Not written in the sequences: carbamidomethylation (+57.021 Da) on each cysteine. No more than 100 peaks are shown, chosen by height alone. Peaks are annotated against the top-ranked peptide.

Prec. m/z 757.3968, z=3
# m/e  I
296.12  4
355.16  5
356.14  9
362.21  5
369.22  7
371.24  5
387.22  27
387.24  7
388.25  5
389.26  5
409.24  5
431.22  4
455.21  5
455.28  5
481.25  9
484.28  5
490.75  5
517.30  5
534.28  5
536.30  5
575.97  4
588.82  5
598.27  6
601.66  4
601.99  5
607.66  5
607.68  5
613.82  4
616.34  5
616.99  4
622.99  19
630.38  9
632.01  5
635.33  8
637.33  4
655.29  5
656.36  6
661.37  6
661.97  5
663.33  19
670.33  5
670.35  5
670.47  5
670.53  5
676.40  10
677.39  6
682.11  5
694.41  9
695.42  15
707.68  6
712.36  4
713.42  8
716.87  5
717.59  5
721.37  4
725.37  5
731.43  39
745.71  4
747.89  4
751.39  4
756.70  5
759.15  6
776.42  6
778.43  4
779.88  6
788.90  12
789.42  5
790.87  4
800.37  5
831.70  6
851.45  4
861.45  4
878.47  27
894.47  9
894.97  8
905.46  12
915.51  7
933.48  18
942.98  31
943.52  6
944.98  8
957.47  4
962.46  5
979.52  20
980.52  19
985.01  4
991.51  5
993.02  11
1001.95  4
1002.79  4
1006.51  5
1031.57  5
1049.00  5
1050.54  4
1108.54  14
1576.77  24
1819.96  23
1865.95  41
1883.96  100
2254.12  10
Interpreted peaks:
517.30  y4+
630.38  y5+ +L
731.43  y6+ +T
878.47  y7+ +M[+15.9949]
979.52  y8+ +T
1108.54  y9+ +E
1576.77  y13+
788.90  y13++
1883.96  y16+ +PPL
993.02  y17++ +T
387.22  b4+
484.28  b5+ +P
694.41  b7+ +PL
713.42  y6-H2O+
861.45  y7-NH3+
431.22  y7-NH3++
481.25  y8-H2O++
779.88  y13-H2O++
1819.96  y16-CH4SO+
1865.95  y16-H2O+
933.48  y16-H2O++
369.22  b4-H2O+
676.40  b7-H2O+
751.39  prec-H2O+++
598.27  internal PEEIE
980.52  y8+ isotope
Proposed peptides:
* ATITPPLPEEIETM[+15.9949]TLEQLK | 0.99
Theoretical neutral mass: 2269.1763 Da | Precursor error: -3.4 ppm | Intensity explained: 50% | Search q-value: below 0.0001 | Observed mass: 2269.169 Da

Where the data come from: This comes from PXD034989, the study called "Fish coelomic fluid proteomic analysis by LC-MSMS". Digest: trypsin. Instrument of acquisition: timsTOF Pro.